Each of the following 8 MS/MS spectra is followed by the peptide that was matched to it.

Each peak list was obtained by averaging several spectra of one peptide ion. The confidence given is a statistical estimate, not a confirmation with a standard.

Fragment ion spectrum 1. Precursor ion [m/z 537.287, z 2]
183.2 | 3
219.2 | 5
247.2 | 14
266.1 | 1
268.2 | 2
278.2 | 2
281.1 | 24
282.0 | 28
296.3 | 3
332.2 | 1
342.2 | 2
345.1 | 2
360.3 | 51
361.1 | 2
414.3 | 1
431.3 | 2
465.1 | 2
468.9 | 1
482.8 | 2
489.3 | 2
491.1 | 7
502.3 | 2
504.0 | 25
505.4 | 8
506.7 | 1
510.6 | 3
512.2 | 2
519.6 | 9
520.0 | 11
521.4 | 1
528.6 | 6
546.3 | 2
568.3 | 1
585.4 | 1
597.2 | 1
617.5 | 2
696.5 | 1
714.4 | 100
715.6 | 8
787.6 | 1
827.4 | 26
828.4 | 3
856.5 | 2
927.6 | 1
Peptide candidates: {"M(ox)VLPAGEAAAK": "99%"}
PTMs: oxidation on M1 | Matched intensity: 57%
Marked peaks: a2 = 219.2 | b2 = 247.2 | b3-H2O = 342.2 | y4 or b3 = 360.3 | y5 = 489.3 | b6 = 585.4 | y8 = 714.4 | y8 isotope = 715.6 | y9 = 827.4 | y9 isotope = 828.4 | b9 = 856.5

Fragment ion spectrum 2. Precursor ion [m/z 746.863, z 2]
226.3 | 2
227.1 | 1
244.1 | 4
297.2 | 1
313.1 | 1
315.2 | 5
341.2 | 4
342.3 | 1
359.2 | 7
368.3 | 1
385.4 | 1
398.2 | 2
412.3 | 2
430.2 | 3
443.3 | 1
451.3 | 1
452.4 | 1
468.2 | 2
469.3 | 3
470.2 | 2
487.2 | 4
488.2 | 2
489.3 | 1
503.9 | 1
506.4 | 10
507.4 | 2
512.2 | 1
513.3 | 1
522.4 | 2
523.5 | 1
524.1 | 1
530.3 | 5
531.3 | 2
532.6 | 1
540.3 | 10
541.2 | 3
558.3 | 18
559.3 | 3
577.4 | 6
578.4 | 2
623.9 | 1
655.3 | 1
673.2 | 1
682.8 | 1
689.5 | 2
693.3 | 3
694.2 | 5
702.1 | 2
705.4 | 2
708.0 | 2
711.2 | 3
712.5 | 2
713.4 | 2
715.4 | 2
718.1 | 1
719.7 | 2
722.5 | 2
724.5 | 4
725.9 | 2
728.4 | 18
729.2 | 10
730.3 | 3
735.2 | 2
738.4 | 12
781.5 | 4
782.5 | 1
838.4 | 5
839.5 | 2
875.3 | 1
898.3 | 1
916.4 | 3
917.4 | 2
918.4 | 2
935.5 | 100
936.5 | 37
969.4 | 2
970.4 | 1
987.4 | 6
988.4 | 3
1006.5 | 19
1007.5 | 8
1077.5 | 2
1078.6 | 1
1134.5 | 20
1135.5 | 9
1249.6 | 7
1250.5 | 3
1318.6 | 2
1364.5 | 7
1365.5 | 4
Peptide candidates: {"KDDGAAPGGFAPSFR": "99%"}
PTMs: none | Matched intensity: 70%
Marked peaks: b2 = 244.1 | b3-H2O = 341.2 | b3 = 359.2 | y9++ = 468.2 | b5-H2O = 469.3 | b5 = 487.2 | b5 isotope = 488.2 | y4 = 506.4 | y4 isotope = 507.4 | a6 = 530.3 | b6-H2O = 540.3 | b6 = 558.3 | y5 = 577.4 | y5 isotope = 578.4 | y6 = 724.5 | y7 = 781.5 | y7 isotope = 782.5 | y8 = 838.4 | y8 isotope = 839.5 | b10 = 916.4 | y9 = 935.5 | y9 isotope = 936.5 | b11 = 987.4 | y10 = 1006.5 | y10 isotope = 1007.5 | y11 = 1077.5 | y11 isotope = 1078.6 | y12 = 1134.5 | y12 isotope = 1135.5 | y13 = 1249.6 | y13 isotope = 1250.5 | y14 = 1364.5 | y14 isotope = 1365.5

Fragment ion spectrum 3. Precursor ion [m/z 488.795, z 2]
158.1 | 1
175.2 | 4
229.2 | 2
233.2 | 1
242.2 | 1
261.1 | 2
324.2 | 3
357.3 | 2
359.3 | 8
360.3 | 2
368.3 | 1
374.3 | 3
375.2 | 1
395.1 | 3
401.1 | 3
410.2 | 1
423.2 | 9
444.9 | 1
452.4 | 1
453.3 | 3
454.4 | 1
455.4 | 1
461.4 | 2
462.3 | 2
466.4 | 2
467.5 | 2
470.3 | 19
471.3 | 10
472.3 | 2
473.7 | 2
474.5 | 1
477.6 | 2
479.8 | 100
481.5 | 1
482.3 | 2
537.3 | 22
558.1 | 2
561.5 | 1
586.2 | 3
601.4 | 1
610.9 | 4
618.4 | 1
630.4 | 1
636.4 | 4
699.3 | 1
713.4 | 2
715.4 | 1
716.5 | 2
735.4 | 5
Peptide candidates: {"QIVVYINK": "99%"}
PTMs: none | Matched intensity: 59%
Marked peaks: b3-NH3 = 324.2 | y3-NH3 = 357.3 | y3 = 374.3 | b4-NH3 = 423.2 | precursor-H2O++ = 479.8 | y4 = 537.3 | y5 = 636.4 | y6 = 735.4

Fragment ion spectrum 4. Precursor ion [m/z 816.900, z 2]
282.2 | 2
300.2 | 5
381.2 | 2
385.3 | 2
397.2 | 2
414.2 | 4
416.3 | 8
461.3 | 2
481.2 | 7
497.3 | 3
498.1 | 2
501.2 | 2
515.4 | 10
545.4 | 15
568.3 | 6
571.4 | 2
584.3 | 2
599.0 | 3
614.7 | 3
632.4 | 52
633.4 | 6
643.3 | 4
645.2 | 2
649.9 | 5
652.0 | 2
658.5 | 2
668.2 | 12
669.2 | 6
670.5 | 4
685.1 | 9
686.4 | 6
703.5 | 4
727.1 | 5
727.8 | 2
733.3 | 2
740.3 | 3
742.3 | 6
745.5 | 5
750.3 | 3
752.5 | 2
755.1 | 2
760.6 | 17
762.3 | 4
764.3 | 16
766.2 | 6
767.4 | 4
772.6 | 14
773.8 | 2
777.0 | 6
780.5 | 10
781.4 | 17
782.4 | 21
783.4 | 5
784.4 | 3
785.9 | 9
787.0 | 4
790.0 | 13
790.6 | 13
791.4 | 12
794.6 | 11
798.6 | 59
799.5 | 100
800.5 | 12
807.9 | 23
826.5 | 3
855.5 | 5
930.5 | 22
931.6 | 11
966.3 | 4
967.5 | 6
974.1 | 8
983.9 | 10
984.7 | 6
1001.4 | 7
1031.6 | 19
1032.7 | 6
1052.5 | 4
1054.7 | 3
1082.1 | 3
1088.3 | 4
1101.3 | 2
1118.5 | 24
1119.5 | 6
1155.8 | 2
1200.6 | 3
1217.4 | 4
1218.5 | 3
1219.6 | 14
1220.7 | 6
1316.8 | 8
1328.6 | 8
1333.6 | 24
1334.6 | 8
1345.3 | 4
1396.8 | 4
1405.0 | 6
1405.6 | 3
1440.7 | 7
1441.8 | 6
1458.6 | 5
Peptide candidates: {"NNANTSTLGQSEQLR": "99%"}
PTMs: none | Matched intensity: 56%
Marked peaks: b3-H2O = 282.2 | b3 = 300.2 | b4-NH3 = 397.2 | b4 = 414.2 | y3 = 416.3 | b5-H2O = 497.3 | b5 = 515.4 | y4 = 545.4 | b6-H2O = 584.3 | y5 = 632.4 | y5 isotope = 633.4 | b7-NH3 = 686.4 | y6 = 760.6 | b8-H2O = 798.6 | b8-NH3 or y7-H2O = 799.5 | precursor-H2O++ = 807.9 | b9-H2O = 855.5 | y8 = 930.5 | y8 isotope = 931.6 | b10 = 1001.4 | y9 = 1031.6 | y9 isotope = 1032.7 | y10 = 1118.5 | y10 isotope = 1119.5 | b12-NH3 = 1200.6 | y11 = 1219.6 | y11 isotope = 1220.7 | b13-NH3 = 1328.6 | y12 = 1333.6 | y12 isotope = 1334.6 | b14-H2O = 1440.7 | b14 = 1458.6

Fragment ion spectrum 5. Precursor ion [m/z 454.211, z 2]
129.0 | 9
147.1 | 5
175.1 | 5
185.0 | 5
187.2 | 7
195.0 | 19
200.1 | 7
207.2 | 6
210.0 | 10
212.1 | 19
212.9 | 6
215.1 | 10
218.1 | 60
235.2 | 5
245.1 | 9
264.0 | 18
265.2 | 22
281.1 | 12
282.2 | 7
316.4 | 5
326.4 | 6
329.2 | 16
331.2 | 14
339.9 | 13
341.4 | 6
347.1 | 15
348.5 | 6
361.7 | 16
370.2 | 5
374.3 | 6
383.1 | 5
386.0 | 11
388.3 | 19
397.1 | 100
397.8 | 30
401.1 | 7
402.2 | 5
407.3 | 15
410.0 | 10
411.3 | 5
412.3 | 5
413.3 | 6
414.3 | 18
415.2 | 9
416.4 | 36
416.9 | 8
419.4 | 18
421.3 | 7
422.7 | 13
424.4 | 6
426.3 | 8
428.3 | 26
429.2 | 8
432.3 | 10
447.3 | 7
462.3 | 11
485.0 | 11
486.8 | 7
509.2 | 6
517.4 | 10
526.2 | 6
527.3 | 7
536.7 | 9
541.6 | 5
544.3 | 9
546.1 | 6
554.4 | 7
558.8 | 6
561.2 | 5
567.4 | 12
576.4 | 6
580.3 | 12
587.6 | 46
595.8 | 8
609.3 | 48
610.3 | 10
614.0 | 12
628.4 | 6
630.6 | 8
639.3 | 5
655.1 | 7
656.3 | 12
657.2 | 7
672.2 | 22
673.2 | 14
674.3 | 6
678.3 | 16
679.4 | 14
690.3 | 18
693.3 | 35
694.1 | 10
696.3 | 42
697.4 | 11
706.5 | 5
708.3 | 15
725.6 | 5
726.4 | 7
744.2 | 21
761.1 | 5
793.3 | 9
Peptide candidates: {"NPSFDEAK": "99%"}
PTMs: none | Matched intensity: 34%
Marked peaks: y1 = 147.1 | b2-NH3 = 195.0 | y2-H2O = 200.1 | b2 = 212.1 | y2 = 218.1 | b3-H2O = 281.1 | y3-H2O = 329.2 | y3 = 347.1 | y7++ = 397.1 | y4 = 462.3 | b5 = 561.2 | y5 = 609.3 | y5 isotope = 610.3 | b6-H2O = 672.2 | y6-H2O = 678.3 | b6 = 690.3 | y6 = 696.3 | y6 isotope = 697.4 | y7 = 793.3

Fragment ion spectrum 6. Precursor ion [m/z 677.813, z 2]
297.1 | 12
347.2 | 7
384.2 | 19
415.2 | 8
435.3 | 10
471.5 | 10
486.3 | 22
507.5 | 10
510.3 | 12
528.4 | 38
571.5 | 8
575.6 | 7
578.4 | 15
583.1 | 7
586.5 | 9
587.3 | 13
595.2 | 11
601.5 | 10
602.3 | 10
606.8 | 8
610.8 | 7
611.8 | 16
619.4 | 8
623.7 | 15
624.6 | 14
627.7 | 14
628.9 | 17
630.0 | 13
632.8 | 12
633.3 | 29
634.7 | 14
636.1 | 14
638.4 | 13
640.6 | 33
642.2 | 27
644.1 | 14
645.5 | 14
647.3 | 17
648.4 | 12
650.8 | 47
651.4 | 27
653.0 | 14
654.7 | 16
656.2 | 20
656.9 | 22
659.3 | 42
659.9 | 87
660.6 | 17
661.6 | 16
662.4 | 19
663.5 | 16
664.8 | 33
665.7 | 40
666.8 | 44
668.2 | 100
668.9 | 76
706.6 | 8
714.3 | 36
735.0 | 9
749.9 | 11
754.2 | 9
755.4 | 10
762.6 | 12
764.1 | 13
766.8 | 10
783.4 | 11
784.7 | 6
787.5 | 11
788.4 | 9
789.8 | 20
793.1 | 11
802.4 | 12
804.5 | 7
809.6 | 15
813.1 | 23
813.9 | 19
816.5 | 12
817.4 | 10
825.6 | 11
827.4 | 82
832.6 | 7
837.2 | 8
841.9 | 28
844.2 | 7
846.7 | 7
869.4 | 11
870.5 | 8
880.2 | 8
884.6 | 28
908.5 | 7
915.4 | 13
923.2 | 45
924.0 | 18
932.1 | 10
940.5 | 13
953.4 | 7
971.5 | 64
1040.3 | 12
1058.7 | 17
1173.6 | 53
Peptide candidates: {"M(ox)PAVADLLGSSDY": "99%"}
PTMs: oxidation on M1 | Matched intensity: 26%
Marked peaks: y2 = 297.1 | y3 = 384.2 | b4 = 415.2 | b5 = 486.3 | y5 = 528.4 | b6 = 601.5 | precursor-H2O++ = 668.9 | b7 = 714.3 | b8 = 827.4 | y8 = 869.4 | b9 = 884.6 | y9 = 940.5 | b10-H2O = 953.4 | b10 = 971.5 | b11 = 1058.7 | b12 = 1173.6

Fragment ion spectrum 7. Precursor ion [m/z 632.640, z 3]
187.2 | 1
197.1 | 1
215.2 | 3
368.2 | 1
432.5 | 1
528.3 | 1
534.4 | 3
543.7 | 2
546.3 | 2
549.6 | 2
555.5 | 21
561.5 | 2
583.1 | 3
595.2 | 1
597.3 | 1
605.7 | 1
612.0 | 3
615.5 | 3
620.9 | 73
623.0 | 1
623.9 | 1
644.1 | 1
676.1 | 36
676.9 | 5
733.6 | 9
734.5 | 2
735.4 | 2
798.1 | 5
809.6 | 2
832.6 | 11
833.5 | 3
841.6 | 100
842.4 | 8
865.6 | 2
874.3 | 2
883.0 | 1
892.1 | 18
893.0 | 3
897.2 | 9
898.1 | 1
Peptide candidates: {"ITSEDPGEGFKPSSGM(ox)IK": "90%"}
PTMs: oxidation on M16 | Matched intensity: 81%
Marked peaks: b2 = 215.2 | b5 = 546.3 | y16-H2O+++ = 555.5 | y16+++ = 561.5 | b12-H2O++ = 620.9 | y13++ = 676.1 | y14++ = 733.6 | y7 = 735.4 | y15++ = 798.1 | y16-H2O++ = 832.6 | y16++ = 841.6 | y17++ = 892.1

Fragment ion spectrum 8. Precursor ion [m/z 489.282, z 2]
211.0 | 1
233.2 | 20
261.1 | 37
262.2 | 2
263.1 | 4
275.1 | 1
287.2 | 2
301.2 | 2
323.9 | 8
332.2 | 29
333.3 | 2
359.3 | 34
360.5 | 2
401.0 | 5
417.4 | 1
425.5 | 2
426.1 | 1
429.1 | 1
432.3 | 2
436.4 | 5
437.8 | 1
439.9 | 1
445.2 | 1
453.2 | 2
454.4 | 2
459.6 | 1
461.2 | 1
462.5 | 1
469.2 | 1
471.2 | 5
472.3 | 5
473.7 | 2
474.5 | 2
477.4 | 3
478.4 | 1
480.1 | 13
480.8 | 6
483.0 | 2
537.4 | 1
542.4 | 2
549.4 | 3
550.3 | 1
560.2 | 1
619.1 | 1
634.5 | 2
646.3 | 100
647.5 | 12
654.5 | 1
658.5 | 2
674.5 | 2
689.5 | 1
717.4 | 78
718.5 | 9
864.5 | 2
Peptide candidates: {"LFAPIFNR": "99%"}
PTMs: none | Matched intensity: 79%
Marked peaks: a2 = 233.2 | b2 = 261.1 | y5++ = 323.9 | b3 = 332.2 | y6++ = 359.3 | y3 = 436.4 | precursor-H2O++ = 480.1 | b5 = 542.4 | y4 = 549.4 | y4 isotope = 550.3 | y5 = 646.3 | y6 = 717.4 | y6 isotope = 718.5

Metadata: The sample was obtained from Schizosaccharomyces pombe. Ion dissociation was performed by CID. Expect fragment mass errors of up to 0.5 m/z.